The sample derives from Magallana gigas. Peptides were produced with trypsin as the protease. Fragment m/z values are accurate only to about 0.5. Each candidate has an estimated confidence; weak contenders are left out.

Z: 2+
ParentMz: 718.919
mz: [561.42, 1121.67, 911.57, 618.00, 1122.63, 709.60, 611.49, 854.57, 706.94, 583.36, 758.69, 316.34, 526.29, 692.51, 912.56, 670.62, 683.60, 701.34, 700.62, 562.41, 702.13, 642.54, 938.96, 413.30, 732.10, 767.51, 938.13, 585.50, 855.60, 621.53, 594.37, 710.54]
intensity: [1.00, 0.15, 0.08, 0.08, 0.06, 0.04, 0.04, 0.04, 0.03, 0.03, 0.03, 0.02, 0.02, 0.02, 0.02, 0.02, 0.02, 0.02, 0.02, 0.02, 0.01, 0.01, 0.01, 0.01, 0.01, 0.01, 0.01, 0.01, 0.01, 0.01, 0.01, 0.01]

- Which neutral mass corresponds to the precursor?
  From (m/z − 1.00728) × 2 we get 1435.823 Da.

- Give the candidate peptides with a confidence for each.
  1. MAIPLGPDQLLLR	0.99

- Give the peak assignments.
  316.34 -> b3; 413.30 -> b4; 526.29 -> b5; 561.42 -> y10++; 583.36 -> b6; 618.00 -> y11++; 854.57 -> y7; 855.60 -> y7 13C; 911.57 -> y8; 912.56 -> y8 13C; 1121.67 -> y10; 1122.63 -> y10 13C